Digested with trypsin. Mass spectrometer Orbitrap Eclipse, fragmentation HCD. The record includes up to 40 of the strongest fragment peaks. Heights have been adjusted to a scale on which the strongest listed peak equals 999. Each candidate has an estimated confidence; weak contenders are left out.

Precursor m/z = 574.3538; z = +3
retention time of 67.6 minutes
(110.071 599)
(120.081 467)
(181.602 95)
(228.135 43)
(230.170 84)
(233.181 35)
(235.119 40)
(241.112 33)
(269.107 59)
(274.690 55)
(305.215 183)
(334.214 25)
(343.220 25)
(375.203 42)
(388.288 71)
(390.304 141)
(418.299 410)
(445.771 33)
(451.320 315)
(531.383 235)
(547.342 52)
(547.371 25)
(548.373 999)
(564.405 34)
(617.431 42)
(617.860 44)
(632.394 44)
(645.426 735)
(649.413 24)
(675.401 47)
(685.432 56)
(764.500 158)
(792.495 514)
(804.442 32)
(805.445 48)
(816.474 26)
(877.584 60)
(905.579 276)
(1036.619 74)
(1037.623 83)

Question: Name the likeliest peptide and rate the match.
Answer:
- [TMTpro]-ILNFLMHPK[TMTpro] | almost certain, 99%

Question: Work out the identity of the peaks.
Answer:
y(1) 451.320
y(2) 548.373
y(2)^2 274.690
y(3) 685.432
y(3)^2 343.220
y(4) 816.474
b(1) 418.299
b(2) 531.383
b(3) 645.426
b(4) 792.495
b(5) 905.579
b(6) 1036.619
a(1) 390.304
a(3) 617.431
a(4) 764.500
a(5) 877.584
internal LN 228.135
internal HP 235.119
internal MH-CO 241.112
internal MH 269.107
internal LNF 375.203
immonium H 110.071
immonium F 120.081
cleaved tag 305.215
b(6) M+1 1037.623

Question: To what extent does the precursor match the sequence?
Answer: The m/z should be 574.3524 in theory, so the error is +2.4 ppm.

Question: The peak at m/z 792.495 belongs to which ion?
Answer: Peak at m/z 792.495, assigned b(4): the first 4 residues (ILNF), charge 1+.

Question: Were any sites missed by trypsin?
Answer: No, none.

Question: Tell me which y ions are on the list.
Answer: y1, y2, y3 and y4.